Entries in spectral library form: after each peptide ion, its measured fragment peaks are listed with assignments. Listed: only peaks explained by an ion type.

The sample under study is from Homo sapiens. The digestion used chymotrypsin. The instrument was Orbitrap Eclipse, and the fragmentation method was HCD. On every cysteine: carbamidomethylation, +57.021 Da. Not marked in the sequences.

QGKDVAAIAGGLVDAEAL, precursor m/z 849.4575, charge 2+
132.101(42) (y1);
159.076(23) (int(DA-CO));
187.071(52) (int(DA));
201.086(51) (int(AE));
203.138(59) (y2);
272.123(29) (int(AEA));
286.140(40) (int(DVA));
299.170(48) (int(IAGG));
316.114(75) (int(DAE));
327.203(24) (int(AAIA));
387.150(45) (int(DAEA));
412.183(31) (b4-NH3);
484.761(87) (b11 2+);
511.251(27) (b5-NH3);
528.277(33) (b5);
541.303(33) (b12 2+);
582.292(28) (b6-NH3);
599.314(48) (b6);
639.349(33) (b14-H2O 2+);
648.352(43) (b14 2+);
652.345(38) (b7-H2O);
653.331(60) (b7-NH3);
670.352(78) (b7);
765.422(53) (b8-H2O);
766.412(83) (b8-NH3);
783.435(90) (b8);
836.465(30) (b9-H2O);
837.444(25) (b9-NH3);
854.473(58) (b9);
911.486(24) (b10);
951.488(53) (b11-NH3);
968.514(100) (b11);
1064.569(41) (b12-NH3);
1081.596(61) (b12);
1180.666(38) (b13)
Estimated probability: 99%

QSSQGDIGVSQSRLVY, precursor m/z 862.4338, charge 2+
182.081(28) (y1);
198.088(15) (b2-H2O);
216.098(31) (b2);
414.164(12) (b4-NH3);
585.232(16) (b6-H2O);
586.216(14) (b6-NH3);
765.429(10) (y6);
852.461(51) (y7);
853.445(50) (precursor-H2O 2+);
853.935(38) (precursor-NH3 2+);
951.524(16) (y8);
1008.554(100) (y9);
1121.626(40) (y10);
1236.670(11) (y11);
1293.686(54) (y12);
1421.748(13) (y13);
1508.766(20) (y14);
1509.776(20) (y14 iso1)
Estimated probability: 99%

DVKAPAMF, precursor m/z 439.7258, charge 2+
120.081(98) (Imm-F);
166.086(100) (y1);
187.108(40) (a2);
215.103(18) (b2);
240.134(12) (int(APA));
297.127(12) (y2);
299.208(6) (int(VKA));
300.138(17) (int(PAM));
325.188(7) (b3-H2O);
343.194(6) (b3);
368.230(23) (int(KAPA));
371.176(11) (int(APAM));
396.224(16) (b4-H2O);
414.235(30) (b4);
465.218(11) (y4);
511.284(7) (b5);
554.331(7) (a6);
582.325(35) (b6);
664.349(6) (y6);
713.370(6) (b7)
Estimated probability: 99%

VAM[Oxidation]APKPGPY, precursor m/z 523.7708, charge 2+
136.075(28) (Imm-Y);
143.117(27) (a2);
171.112(27) (b2);
182.081(18) (y1);
318.149(21) (b3);
433.210(55) (y4);
561.311(16) (y5);
596.315(18) (b6-H2O);
658.362(100) (y6);
729.394(42) (y7);
876.432(18) (y8)
Estimated probability: 99%